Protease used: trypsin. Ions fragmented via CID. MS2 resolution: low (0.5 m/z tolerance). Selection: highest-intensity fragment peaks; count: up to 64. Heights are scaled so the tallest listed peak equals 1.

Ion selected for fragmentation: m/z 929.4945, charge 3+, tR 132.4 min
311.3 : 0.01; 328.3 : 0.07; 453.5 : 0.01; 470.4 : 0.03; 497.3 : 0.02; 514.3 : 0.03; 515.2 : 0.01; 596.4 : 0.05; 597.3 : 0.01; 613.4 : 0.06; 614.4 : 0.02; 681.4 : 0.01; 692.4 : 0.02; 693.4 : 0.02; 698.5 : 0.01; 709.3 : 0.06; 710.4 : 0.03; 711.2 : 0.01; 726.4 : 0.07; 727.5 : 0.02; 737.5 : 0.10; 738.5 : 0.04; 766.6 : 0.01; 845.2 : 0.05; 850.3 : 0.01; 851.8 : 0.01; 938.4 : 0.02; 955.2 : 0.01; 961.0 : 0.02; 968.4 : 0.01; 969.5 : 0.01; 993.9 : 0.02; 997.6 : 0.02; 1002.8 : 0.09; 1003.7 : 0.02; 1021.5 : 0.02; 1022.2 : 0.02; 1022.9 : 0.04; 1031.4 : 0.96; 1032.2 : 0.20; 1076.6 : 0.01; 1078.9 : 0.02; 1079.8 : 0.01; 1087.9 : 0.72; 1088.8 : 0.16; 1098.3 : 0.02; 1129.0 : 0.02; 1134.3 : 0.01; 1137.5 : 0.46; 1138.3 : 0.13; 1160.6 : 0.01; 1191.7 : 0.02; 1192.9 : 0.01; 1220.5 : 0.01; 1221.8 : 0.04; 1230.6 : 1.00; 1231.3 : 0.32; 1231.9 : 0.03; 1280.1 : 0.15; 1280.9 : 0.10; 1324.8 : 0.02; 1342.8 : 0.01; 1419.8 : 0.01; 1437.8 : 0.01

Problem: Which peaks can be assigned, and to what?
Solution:
b3 328.3
y4 470.4
b4-NH3 497.3
b4 514.3
b4 isotope 515.2
b5 613.4
b5 isotope 614.4
b6-NH3 709.3
b6 726.4
b6 isotope 727.5
y7 737.5
y7 isotope 738.5
y17 2+ 845.2
y20 2+ 1002.8
y10 1021.5
y21-H2O 2+ 1022.2
y21 2+ 1031.4
y22 2+ 1087.9
y23 2+ 1137.5
y12 1191.7
y12 isotope 1192.9
y24 2+ 1230.6
y25 2+ 1280.1

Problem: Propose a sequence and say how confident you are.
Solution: NNVWVLGEDAGLVVEGLNGLPGIHSAR 0.99

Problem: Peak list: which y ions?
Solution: y4, y7, y10, y12, y17, y20, y21, y22, y23, y24 and y25.

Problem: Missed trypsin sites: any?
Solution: None present.